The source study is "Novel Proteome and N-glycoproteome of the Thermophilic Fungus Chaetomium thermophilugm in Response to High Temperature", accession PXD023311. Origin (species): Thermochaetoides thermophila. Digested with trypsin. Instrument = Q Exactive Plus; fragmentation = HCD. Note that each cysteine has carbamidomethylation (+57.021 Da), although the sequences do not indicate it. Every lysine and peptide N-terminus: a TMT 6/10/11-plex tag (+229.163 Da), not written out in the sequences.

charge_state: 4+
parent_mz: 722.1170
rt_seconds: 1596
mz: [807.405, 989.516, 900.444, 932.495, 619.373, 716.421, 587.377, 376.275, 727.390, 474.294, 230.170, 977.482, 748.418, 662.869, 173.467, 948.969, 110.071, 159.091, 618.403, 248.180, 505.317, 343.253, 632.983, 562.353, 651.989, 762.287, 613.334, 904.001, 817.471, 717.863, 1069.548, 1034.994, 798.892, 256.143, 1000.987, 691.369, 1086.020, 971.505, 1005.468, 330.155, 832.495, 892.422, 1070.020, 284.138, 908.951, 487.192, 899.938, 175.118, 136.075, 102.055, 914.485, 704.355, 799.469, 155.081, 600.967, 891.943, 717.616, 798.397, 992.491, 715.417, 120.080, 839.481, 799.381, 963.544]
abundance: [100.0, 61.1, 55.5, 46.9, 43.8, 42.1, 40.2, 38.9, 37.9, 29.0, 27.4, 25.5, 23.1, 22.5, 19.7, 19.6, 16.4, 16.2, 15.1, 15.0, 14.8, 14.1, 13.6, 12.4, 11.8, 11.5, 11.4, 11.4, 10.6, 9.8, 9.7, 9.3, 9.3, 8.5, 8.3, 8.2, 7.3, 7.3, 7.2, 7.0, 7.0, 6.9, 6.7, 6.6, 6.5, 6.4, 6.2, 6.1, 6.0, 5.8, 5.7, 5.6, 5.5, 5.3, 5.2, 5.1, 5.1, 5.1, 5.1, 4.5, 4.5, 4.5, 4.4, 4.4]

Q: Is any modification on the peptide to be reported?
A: The answer is no.

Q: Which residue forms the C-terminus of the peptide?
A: Lysine (K).

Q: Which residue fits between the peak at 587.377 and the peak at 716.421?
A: Delta = 129.044; match: glutamate (E) (residue mass 129.043).

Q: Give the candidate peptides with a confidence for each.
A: {"LMIETDGPWCEVRPSHEGWK": "high, 99%"}

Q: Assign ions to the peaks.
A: immonium E = 102.055, immonium H = 110.071, int(GP) = 155.081, immonium W = 159.091, intact tag = 230.170, int(PW-CO) = 256.143, int(PW) = 284.138, b1 = 343.253, y1 = 376.275, b2 = 474.294, y2 = 562.353, b3 = 587.377, y8++ = 613.334, y3 = 619.373, y13+++ = 632.983, y14+++ = 651.989, y9++ = 662.869, b4 = 716.421, parent-H2O++++ = 717.616, parent-NH3++++ = 717.863, y10++ = 727.390, y4 = 748.418, y11-H2O++ = 798.397, y11-NH3++ = 798.892, y11++ = 807.405, b5 = 817.471, b13-H2O++ = 899.938, y12++ = 900.444, b13++ = 908.951, b6-H2O = 914.485, b6 = 932.495, y13++ = 948.969, b7-H2O = 971.505, y14++ = 977.482, b7 = 989.516, b15++ = 1000.987, y15++ = 1034.994

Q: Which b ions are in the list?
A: b1, b2, b3, b4, b5, b6, b7, b13 and b15.